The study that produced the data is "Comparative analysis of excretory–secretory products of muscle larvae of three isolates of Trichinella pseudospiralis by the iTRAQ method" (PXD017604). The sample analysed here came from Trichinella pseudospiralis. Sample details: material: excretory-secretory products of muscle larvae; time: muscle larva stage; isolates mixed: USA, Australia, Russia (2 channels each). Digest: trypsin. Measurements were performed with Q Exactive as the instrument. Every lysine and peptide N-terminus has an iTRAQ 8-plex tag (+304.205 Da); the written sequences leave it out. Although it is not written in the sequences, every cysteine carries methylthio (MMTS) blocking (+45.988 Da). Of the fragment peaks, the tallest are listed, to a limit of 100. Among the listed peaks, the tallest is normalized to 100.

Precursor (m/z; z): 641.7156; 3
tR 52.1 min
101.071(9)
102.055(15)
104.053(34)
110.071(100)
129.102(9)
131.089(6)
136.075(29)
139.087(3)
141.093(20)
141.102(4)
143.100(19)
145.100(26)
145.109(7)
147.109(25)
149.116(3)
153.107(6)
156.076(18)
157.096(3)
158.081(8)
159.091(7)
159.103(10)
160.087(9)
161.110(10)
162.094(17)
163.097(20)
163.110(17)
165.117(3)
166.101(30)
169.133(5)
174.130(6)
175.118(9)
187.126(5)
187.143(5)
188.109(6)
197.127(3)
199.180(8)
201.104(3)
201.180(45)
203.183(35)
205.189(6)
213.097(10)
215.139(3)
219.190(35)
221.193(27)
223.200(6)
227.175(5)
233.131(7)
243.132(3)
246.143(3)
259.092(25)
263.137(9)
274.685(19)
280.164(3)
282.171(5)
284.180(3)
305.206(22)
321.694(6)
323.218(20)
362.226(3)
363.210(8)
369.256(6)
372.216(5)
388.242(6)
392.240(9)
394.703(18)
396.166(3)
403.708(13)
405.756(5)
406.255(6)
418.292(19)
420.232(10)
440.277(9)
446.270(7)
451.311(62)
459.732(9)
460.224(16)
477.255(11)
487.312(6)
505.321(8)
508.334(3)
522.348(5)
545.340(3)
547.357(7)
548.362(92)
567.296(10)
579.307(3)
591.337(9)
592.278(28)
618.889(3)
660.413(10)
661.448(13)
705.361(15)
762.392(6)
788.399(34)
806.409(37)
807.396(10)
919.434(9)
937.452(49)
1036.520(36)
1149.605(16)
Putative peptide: GDDITMVLILPK - very high, 99%
Explained intensity: 32%; Bonds covered: 11 of 11; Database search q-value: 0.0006; Protein match: Antithrombin-III (SERPINC1, P41361); Protein positions: 309-320; Protein's organism: Bos taurus
Explained peaks: [(104.053, "immonium M"), (274.685, "y2^2"), (362.226, "b1"), (451.311, "y1"), (477.255, "b2"), (548.362, "y2"), (592.278, "b3"), (661.448, "y3"), (705.361, "b4"), (788.399, "b5-H2O"), (806.409, "b5"), (919.434, "b6-H2O"), (937.452, "b6"), (1036.520, "b7"), (1149.605, "b8")]